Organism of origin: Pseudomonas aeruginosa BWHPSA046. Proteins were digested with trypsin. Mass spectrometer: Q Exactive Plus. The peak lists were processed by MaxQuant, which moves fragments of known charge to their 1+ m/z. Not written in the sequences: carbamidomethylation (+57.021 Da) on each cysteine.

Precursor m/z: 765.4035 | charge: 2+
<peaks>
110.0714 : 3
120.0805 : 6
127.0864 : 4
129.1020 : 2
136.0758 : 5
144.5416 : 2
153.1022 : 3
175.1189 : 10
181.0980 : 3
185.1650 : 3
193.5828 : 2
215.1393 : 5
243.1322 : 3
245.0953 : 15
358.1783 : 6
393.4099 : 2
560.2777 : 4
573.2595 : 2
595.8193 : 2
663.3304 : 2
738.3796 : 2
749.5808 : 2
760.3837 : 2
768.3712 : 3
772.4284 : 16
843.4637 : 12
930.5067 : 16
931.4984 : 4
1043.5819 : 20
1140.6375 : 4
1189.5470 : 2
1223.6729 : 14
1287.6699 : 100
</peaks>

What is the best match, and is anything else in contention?
IEPM(+15.99)LSAGQVEALR
How sure: 0.99

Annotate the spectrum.
175.1189  y1
215.1393  a2
243.1322  b2
245.0953  internal-PM(+15.99)
358.1783  internal-PM(+15.99)L
595.8193  y11++
772.4284  y7
843.4637  y8
930.5067  y9
1043.5819  y10
1223.6729  y12-CH4SO
1287.6699  y12

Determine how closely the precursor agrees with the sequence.
Calculated m/z: 765.4032; error: +0.3 ppm.

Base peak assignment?
mz=1287.6699; ion=y12; description=the last 12 residues (PMLSAGQVEALR), charge 1+

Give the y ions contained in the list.
y1, y7, y8, y9, y10, y11 and y12.

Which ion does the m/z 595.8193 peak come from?
The signal at m/z 595.8193 is annotated y11++: the last 11 residues (MLSAGQVEALR), charge 2+.